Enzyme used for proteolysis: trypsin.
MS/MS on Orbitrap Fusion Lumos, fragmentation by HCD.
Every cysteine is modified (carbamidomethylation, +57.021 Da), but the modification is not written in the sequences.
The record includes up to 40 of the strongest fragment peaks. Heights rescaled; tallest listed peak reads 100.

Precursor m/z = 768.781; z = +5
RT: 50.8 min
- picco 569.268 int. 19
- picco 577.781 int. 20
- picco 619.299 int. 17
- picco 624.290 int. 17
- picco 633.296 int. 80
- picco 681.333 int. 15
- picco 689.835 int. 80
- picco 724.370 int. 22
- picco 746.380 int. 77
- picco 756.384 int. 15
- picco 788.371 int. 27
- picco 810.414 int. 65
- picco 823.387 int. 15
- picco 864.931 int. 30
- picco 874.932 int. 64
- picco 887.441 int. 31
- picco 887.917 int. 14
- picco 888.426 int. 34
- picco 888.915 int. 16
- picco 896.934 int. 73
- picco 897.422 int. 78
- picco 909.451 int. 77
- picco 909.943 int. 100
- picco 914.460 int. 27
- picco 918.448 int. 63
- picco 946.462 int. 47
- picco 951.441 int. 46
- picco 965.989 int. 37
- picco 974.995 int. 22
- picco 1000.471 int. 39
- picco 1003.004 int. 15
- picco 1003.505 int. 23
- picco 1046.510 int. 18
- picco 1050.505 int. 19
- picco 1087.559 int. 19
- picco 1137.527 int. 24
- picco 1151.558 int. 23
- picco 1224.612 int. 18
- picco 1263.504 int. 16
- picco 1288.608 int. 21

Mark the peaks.
y6+ 788.371
y7+ 951.441
y8+ 1050.505
y9+ 1151.558
y10+ 1288.608
y13++ 823.387
y14++ 896.934
y15++ 946.462
y16++ 1003.004
y17++ 1046.510
b9+ 1000.471
b10+ 1137.527
b10++ 569.268
b11++ 633.296
b12++ 689.835
b13++ 746.380
b14++ 810.414
b15++ 874.932
b16++ 918.448
b17++ 974.995
y6-CH4SO+ 724.370
y7-CH4SO+ 887.441
y9-CH4SO+ 1087.559
y10-CH4SO+ 1224.612
y14-CH4SO++ 864.931
y14-H2O++ 887.917
y14-NH3++ 888.426
y15-CH4SO++ 914.460
b11-H2O++ 624.290
b12-NH3++ 681.333
b16-H2O++ 909.451
b16-NH3++ 909.943
b17-H2O++ 965.989
y16++ iso1 1003.505

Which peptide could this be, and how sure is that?
SNIDRLEGDHQLLQESLVFDNKHTVYSM[Oxidation]EHIR [99%]

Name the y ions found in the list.
y6, y7, y8, y9, y10, y13, y14, y15, y16 and y17.

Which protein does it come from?
Alpha-actinin-3 (Actn3, O88990), residues 696 to 727.

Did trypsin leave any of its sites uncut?
2, on the C-terminal side of R5 and K22.

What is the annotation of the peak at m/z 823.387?
It is y13++ at m/z 823.387: the last 13 residues (DNKHTVYSMEHIR), charge 2+.